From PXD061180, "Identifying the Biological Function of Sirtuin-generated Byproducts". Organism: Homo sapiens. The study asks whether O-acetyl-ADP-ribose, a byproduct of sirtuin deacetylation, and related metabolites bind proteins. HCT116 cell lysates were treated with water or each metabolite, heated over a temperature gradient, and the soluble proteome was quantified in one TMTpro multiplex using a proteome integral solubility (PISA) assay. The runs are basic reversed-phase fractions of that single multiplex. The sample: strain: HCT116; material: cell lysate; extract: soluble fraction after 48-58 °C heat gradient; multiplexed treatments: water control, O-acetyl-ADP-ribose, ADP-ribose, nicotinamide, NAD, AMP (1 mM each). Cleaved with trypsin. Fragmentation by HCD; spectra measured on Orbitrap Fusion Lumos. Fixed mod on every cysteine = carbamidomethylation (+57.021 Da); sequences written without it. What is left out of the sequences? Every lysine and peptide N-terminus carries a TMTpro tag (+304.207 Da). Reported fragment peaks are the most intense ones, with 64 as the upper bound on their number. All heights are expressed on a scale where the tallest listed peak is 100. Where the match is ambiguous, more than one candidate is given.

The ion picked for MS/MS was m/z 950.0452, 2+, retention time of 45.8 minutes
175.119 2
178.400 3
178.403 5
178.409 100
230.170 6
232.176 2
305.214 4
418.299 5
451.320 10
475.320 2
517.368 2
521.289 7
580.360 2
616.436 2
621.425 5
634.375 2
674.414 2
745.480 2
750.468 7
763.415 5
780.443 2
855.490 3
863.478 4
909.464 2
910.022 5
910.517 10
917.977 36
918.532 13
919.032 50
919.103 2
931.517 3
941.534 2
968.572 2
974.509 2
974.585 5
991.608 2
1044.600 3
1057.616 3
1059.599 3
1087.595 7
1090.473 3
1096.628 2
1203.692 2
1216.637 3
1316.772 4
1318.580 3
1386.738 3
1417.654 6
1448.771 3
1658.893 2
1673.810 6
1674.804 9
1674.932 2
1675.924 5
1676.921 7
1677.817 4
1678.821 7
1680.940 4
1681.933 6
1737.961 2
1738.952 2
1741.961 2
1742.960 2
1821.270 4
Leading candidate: GIAQEQLFQEK, probability 85%; alternatively IGAQEQLFQEK, probability 5%
Modified residues: only the fixed ones
Elemental formula: C73[13C]14H141N17[15N]4O25
Explained intensity: 9%
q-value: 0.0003
Protein's organism: Homo sapiens
Neutral mass: 1898.076 Da
Residues the ladder does not order: G1-I2, A3-Q4, F8-Q9
Matched peaks, taking the likeliest candidate: tag ion at 305.214 | y1+ at 451.320 | b2+ at 475.320 | y2+ at 580.360 | b4+ at 674.414 | y4+ at 855.490 | b6+ at 931.517 | precursor-NH3++ at 941.534 | y5+ at 968.572 | b7+ at 1044.600 | y6+ at 1096.628 | b10+ at 1448.771